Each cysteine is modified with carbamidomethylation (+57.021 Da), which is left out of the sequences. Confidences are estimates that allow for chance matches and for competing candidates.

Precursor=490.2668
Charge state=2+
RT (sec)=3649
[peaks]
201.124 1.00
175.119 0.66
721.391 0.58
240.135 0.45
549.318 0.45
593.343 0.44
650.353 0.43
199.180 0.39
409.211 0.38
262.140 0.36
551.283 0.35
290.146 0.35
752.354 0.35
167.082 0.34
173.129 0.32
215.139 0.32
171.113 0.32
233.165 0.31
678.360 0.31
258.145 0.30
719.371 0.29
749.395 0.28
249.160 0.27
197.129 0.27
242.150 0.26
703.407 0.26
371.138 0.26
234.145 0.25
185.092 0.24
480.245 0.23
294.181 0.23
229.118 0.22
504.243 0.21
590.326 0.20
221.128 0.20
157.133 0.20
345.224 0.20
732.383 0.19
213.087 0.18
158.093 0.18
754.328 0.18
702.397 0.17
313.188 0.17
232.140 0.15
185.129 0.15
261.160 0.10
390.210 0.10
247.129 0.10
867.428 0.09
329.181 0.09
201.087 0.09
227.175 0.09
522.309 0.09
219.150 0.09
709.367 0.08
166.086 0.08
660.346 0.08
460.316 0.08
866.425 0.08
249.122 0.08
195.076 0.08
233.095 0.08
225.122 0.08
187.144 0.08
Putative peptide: GETVAAYIR 90%
Modifications: none
Molecular formula: C43H70N12O14
Calculated mass: 978.5134 Da
Precursor error: +5.7 ppm
Intensity explained: 9%
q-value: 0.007
From protein: Uncharacterized protein (THAPSDRAFT_25861, B8CGE1)
Residues: 124-132
Observed mass: 978.519 Da
Interpreted peaks:
175.119	y1
522.309	y4
593.343	y5
158.093	y1-NH3

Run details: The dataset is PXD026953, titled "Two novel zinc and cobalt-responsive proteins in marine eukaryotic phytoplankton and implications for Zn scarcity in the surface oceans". Conditions of this sample: organism: Thalassiosira pseudonana; strain: CCMP1335; material: whole cells; treatment: cobalt added (no zinc); time: log phase; medium: EDTA-buffered trace metal seawater medium. Peptides were produced with trypsin as the protease. Acquisition instrument: Q Exactive.